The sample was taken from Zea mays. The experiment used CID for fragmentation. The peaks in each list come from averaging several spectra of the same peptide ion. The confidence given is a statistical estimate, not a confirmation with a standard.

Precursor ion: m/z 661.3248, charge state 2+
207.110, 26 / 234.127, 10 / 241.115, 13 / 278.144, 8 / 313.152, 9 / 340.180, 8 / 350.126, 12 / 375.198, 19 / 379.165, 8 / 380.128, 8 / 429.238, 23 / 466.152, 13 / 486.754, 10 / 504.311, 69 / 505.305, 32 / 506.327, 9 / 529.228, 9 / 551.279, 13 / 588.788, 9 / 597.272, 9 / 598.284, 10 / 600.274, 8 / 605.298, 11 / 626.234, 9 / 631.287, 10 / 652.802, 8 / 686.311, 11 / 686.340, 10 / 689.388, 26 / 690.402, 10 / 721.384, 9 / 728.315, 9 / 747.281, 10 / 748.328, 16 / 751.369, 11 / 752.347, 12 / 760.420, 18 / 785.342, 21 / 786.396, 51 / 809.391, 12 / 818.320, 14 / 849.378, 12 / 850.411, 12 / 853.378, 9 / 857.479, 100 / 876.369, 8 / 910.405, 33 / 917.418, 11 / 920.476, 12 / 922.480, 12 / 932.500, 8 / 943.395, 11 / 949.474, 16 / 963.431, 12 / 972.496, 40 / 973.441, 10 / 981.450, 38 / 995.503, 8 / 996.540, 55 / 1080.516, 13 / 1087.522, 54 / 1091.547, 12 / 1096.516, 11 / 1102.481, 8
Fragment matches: y4 = 504.311, y6 = 689.388, y7 = 760.420, y8 = 857.479, y8^2 = 429.238, y9 = 972.496, y9^2 = 486.754, y10 = 1087.522, b3 = 350.126, b7 = 747.281, b8 = 818.320, a2 = 207.110, p-17^2 = 652.802, internal PANAPF = 598.284, y4 isotope = 505.305, y6 isotope = 690.402
Putative peptide: SFDDPANAPFLK, 0.99
Formula: C61H88N14O19; Calculated mass: 1320.6350 Da